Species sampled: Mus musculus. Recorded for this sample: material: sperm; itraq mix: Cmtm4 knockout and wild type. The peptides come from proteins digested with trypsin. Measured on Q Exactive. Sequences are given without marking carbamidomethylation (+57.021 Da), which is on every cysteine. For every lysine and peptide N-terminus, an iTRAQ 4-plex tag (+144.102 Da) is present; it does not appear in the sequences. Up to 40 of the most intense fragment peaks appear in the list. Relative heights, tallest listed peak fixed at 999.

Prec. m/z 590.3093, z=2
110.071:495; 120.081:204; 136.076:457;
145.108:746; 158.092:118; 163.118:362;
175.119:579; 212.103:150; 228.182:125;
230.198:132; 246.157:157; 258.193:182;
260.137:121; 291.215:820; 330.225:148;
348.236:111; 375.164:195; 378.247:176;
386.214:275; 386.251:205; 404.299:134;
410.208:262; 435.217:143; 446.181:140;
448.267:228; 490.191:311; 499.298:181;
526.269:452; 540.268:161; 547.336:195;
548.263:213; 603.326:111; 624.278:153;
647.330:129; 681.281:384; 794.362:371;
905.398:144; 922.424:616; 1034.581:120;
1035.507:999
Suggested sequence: LQISMCQR (very high)
Modifications: only the fixed ones | Molecular formula: C45[13C]3H86N15[15N]O14S2 | Calculated mass: 1178.6022 Da | Precursor error: +1.6 ppm | Cleavages seen: 4 of 7 | Protein match: Peptidyl-prolyl cis-trans isomerase FKBP5 (Fkbp5, Q64378) | Protein positions: 389-396 | Precursor neutral mass: 1178.604 Da | Order taken from the database: S4-Q7
Assignments: 145.11: intact tag, 158.09: y1-NH3, 175.12: y1, 230.20: a1, 258.19: b1, 386.25: b2, 446.18: y3-NH3, 681.28: y5, 794.36: y6, 905.40: y7-NH3, 922.42: y7